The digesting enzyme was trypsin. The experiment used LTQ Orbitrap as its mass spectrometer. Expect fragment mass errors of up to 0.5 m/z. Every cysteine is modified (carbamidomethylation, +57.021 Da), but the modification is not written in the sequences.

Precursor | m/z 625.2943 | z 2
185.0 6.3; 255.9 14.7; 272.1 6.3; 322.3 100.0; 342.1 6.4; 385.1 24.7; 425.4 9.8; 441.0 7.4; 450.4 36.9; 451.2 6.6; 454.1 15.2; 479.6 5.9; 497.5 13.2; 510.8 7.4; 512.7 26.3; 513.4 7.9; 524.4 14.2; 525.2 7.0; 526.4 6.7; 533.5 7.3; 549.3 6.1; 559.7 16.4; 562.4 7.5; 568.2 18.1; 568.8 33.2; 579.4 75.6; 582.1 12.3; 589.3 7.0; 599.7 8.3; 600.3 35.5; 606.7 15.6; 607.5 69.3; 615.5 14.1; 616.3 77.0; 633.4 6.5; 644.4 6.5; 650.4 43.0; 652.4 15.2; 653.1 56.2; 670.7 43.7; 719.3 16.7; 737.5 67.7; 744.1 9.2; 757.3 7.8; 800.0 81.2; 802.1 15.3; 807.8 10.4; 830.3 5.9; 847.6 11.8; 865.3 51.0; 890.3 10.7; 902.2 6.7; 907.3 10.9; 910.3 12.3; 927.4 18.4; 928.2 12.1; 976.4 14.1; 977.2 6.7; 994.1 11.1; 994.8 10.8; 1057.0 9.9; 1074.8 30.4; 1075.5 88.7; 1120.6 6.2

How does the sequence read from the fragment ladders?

Neutral mass 1248.574 Da (precursor m/z 625.2943, 2+).

Starting from water plus a proton (19.018), the y series reads from the C-terminus:
y2 322.3: +303.3 = possibly F + R, or M(+15.99) + R
y3 450.4: +128.1 = K/Q
y4 579.4: +129.0 = E
y5 650.4: +71.0 = A
y6 737.5: +87.1 = S
y7 865.3: +127.8 = K/Q
Remaining mass between the last y ion and MH+: 384.3 = an open gap

The b ladder begins at 1.007 (a proton) and is read from the N-terminus:
b2 185.0: +184.0 = possibly A + L/I, or P + S
b4 385.1: +200.1 = possibly A + E, or L/I + S, or T + V
b5 513.4: +128.3 = K/Q
b6 600.3: +86.9 = S
b(n) 1075.5: +475.2 = an open gap
Last b -> MH+ - H2O (whole peptide): 156.1 = R

The complement of y 322.3 lies 147.2 from b 1075.5: F

So far the sequence reads <gap 184.0><gap 200.1>(K/Q)SAE(K/Q)FR, with masses in place of the unread parts.

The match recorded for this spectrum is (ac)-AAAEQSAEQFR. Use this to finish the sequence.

Gap 184.0 -> (ac)-AA (184.085)
Gap 200.1 -> AE (200.080)
The whole peptide comes to 1248.573 Da, against 1248.574 measured.

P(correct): 0.99
Peak identities:
322.3,y2+
1075.5,b10+
616.3,p-H2O++
579.4,y4+
737.5,y6+
865.3,y7+
650.4,y5+
450.4,y3+
600.3,b6+
568.8,y10++
385.1,b4+
719.3,y6-H2O+
910.3,b9-H2O+
513.4,b5+
562.4,y4-NH3+
533.5,y9++
633.4,y5-NH3+
185.0,b2+